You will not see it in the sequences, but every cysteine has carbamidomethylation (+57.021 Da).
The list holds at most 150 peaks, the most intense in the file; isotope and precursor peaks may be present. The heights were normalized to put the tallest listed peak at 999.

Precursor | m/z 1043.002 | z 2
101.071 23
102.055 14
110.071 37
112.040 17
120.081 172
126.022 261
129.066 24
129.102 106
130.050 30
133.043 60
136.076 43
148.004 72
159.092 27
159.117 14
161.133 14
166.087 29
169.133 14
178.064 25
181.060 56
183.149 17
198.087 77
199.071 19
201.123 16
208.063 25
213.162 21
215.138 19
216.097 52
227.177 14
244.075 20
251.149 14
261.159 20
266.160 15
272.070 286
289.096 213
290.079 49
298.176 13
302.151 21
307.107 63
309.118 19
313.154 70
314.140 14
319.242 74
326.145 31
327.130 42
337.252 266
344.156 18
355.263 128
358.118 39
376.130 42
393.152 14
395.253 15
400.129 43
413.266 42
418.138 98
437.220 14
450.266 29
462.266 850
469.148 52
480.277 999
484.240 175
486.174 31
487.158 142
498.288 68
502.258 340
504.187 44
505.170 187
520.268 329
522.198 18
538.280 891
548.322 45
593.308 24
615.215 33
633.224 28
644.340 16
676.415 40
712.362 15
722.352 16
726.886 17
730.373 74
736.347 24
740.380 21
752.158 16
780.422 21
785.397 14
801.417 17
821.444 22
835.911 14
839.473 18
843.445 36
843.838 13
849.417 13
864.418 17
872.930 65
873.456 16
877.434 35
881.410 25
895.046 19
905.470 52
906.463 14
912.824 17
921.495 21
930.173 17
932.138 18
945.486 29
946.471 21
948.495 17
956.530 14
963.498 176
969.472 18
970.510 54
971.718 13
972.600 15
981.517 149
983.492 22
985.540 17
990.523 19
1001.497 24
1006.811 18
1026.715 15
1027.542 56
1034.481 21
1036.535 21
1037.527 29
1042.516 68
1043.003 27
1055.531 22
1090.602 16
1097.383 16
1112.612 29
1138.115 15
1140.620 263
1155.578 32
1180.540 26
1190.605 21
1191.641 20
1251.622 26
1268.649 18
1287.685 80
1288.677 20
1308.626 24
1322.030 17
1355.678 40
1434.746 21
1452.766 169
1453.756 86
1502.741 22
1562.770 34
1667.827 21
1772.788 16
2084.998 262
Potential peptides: {"[Acetyl]-SCQSQPSLLHKYMGIFF": 0.99}
PTMs: acetylation on the N-terminus
Elemental formula: C95H141N23O26S2
Monoisotopic mass: 2083.9860 Da
Explained intensity: 19%
Bonds covered: 10 of 16
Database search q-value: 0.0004
Source protein: Sulfotransferase (Sult6b2, B7ZWN4)
Residues: 2-18
Taxon: Mus musculus
Peak labels: y1 (166.087), y2 (313.154), y12 (1452.766), y12 2+ (726.886), b1 (130.050), b2 (290.079), b3 (418.138), b4 (505.170), b5 (633.224), b10 (1180.540), b11 (1308.626), b12 2+ (736.347), y12-H2O (1434.746), y16-H2O 2+ (969.472), b2-H2O (272.070), b3-H2O (400.129), b4-H2O (487.158), b5-H2O (615.215), a1 (102.055), p-NH3 2+ (1034.481), p 2+ (1043.003), p (2084.998), immonium Q (101.071), immonium H (110.071), immonium F (120.081), immonium C(cam) (133.043), immonium Y (136.076)

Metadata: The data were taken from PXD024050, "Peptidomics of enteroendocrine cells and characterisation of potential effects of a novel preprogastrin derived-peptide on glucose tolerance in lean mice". The sample was taken from Mus musculus. Digestion protocol: none (no protease). Measurements were performed with Q Exactive as the instrument.